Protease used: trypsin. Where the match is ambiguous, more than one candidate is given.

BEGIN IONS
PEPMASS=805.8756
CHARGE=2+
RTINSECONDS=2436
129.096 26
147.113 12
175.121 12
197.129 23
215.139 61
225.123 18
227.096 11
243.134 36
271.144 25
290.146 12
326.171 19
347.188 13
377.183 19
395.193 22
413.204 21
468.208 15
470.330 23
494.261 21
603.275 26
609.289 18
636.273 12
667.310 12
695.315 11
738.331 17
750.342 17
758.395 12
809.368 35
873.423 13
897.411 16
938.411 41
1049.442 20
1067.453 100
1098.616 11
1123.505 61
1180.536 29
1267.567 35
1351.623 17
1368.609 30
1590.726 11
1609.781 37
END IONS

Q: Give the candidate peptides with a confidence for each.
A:
  ELTSIEEAEDFAEK (99%)

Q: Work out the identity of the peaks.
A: 147.11 -> y1 +K, 494.26 -> y4 +FAE, 609.29 -> y5 +D, 738.33 -> y6 +E, 809.37 -> y7 +A, 938.41 -> y8 +E, 1067.45 -> y9 +E, 1180.54 -> y10 +I, 1267.57 -> y11 +S, 1368.61 -> y12 +T, 243.13 -> b2 +EL, 873.42 -> b8, 1049.44 -> y9-H2O, 225.12 -> b2-H2O, 326.17 -> b3-H2O, 413.20 -> b4-H2O, 215.14 -> a2

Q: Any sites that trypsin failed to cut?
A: The peptide contains none.

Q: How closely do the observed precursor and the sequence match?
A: Theoretical m/z = 805.8752, thus error = +0.5 ppm.

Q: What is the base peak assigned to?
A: Identity of m/z 1067.453: y9 - the last 9 residues (EEAEDFAEK), charge 1+.

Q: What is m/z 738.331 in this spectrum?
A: The peak at m/z 738.331 is assigned to y6, which represents the last 6 residues (EDFAEK), charge 1+.